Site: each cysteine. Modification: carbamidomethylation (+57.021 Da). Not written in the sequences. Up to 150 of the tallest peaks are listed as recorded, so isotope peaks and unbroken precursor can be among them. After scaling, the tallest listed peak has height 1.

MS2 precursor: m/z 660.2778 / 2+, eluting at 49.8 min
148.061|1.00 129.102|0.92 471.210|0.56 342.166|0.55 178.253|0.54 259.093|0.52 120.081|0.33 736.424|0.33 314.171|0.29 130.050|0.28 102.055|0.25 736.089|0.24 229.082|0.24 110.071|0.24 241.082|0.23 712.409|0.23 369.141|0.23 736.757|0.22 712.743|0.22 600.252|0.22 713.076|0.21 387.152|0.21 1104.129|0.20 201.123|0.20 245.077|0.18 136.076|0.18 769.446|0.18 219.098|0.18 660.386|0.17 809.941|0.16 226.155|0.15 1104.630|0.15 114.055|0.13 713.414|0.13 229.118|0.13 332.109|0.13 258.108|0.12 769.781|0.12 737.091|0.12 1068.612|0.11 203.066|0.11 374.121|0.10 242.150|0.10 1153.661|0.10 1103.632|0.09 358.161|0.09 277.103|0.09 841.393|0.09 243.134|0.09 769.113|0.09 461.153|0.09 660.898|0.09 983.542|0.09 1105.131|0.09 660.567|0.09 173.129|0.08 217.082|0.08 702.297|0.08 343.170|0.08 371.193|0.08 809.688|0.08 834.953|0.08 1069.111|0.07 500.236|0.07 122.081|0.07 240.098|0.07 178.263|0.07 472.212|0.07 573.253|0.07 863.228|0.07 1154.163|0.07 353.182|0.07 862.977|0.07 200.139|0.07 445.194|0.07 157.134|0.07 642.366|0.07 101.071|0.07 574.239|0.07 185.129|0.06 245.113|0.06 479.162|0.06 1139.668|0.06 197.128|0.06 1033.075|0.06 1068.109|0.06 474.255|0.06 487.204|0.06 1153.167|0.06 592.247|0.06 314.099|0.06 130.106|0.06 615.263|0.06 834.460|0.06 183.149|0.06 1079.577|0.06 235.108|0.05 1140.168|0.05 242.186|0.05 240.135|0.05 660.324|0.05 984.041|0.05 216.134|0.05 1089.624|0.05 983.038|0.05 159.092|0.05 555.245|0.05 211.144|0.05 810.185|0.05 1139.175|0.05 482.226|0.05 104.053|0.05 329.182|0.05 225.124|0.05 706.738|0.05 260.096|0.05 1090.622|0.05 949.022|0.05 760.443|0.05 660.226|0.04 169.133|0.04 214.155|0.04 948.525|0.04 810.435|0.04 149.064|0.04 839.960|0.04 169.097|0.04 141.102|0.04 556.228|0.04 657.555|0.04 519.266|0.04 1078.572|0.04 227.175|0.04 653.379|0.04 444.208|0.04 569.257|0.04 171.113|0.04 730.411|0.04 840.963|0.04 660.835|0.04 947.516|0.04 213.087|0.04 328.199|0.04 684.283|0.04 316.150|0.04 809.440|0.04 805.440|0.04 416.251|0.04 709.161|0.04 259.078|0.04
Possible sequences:
- [Acetyl]-ADLEEQLSDEE, probability 99%
Modified residues: acetylation on the N-terminus
Monoisotopic mass: 1318.5412 Da
Source protein: F-actin-capping protein subunit alpha-2 (CAPZA2, P47755)
Species: Homo sapiens
Observed mass: 1318.541 Da
Order not shown by the fragments: S8-D9
Interpreted peaks:
101.071 → imm Q
102.055 → imm E
114.055 → b1
130.050 → y1-H2O
148.061 → y1
149.064 → y1+i
229.082 → b2
259.093 → y2-H2O
260.096 → y2-H2O+i
277.103 → y2
314.099 → int. SDE-H2O
314.171 → a3
316.150 → int. LSD
329.182 → int. QLS
332.109 → int. SDE
342.166 → b3
343.170 → b3+i
353.182 → int. EQL-H2O
358.161 → int. DLE
369.141 → int. EEQ-H2O
371.193 → int. EQL
374.121 → y3-H2O
387.152 → int. EEQ
444.208 → int. QLSD
445.194 → int. LSDE
461.153 → y4-H2O
471.210 → b4
472.212 → b4+i
479.162 → y4
487.204 → int. DLEE
500.236 → int. LEEQ
574.239 → y5-H2O
592.247 → y5
600.252 → b5
702.297 → y6-H2O
841.393 → b7

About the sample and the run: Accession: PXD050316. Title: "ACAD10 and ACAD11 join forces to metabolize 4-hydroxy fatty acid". The sample derives from Homo sapiens. Protease for the digest: Glu-C. Instrument: Orbitrap Fusion Lumos, HCD.